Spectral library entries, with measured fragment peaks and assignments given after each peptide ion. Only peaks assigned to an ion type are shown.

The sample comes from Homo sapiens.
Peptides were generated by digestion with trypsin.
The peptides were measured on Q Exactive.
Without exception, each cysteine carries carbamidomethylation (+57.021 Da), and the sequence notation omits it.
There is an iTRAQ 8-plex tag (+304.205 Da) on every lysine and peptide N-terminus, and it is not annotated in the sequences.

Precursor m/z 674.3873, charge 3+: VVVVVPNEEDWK
102.0555 1366 Imm-E | 159.0916 5633 Imm-W | 305.2088 4165 tag ion | 341.1458 1650 int PNE | 404.2785 7515 b1 |
451.3153 9999 y1 | 503.3470 6334 b2 | 602.4159 7268 b3 | 637.3959 2545 y2 | 701.4880 5370 b4 |
752.4234 1106 y3 | 800.5550 1667 b5 | 881.4591 721 y4
Confidence in the match: very high, 99%

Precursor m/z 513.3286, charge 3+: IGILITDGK
145.0606 222 int DG-CO | 173.0555 180 int DG | 187.1440 319 int IT-CO | 189.0871 589 int TD-CO | 197.1285 177 int IT-H2O |
199.1803 765 int IL-CO | 215.1390 383 int IT | 217.0815 678 int TD | 227.1749 246 int IL | 305.2089 1478 tag ion |
390.2988 499 a1 | 418.2935 3056 b1 | 451.3160 1147 y1 | 475.3152 8852 b2 | 508.3364 4621 y2 |
560.4037 2666 a3 | 588.3989 9999 b3 | 605.3530 293 y3-H2O | 623.3635 2318 y3 | 673.4873 667 a4 |
701.4830 5947 b4 | 706.4016 423 y4-H2O | 724.4109 2558 y4 | 814.5673 295 b5 | 819.4865 180 y5-H2O |
837.5004 399 y5
Confidence in the match: very high, 98%

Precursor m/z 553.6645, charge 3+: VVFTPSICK
133.0431 1572 Imm-C(cam) | 305.2091 3439 tag ion | 306.1746 808 y2^2+ | 376.2841 1717 a1 | 404.2787 9999 b1 |
451.3158 7220 y1 | 454.7586 430 y5^2+ | 503.3472 6625 b2 | 611.3456 3898 y2 | 622.4199 804 a3 |
650.4158 3289 b3 | 724.4326 1196 y3 | 733.4537 1304 b4-H2O | 751.4630 1101 b4 | 811.4590 858 y4 |
908.5186 658 y5 | 917.5394 652 b6-H2O
Confidence in the match: very high, 99%

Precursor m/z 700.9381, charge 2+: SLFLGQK
101.0713 649 Imm-Q | 305.2089 5068 tag ion | 364.2470 1093 a1 | 392.2420 7871 b1 | 451.3155 9999 y1 |
477.3322 2358 a2 | 487.3159 2932 b2-H2O | 505.3257 5217 b2 | 562.3519 1151 y2-NH3 | 624.4001 3451 a3 |
634.3824 785 b3-H2O | 636.3958 4491 y3 | 652.3944 7908 b3 | 737.4823 980 a4 | 749.4848 2066 y4 |
765.4728 3269 b4 | 822.5005 1479 b5 | 896.5444 1801 y5 | 950.5622 1380 b6 | 1009.6271 1038 y6
Confidence in the match: very high, 99%

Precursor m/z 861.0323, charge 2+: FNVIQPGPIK
101.0715 687 Imm-Q | 252.1345 721 int PGP | 305.2090 5051 tag ion | 365.2180 1172 int PGPI | 424.2867 1674 a1 |
451.3160 9577 y1 | 538.3293 1368 a2 | 564.4029 1086 y2 | 566.3210 9888 b2 | 637.3978 4677 a3 |
665.3898 9999 b3 | 718.4758 1501 y4 | 750.4781 752 a4 | 778.4744 4870 b4 | 815.5248 8850 y5 |
878.5324 697 a5 | 906.5322 4707 b5
Confidence in the match: very high, 99%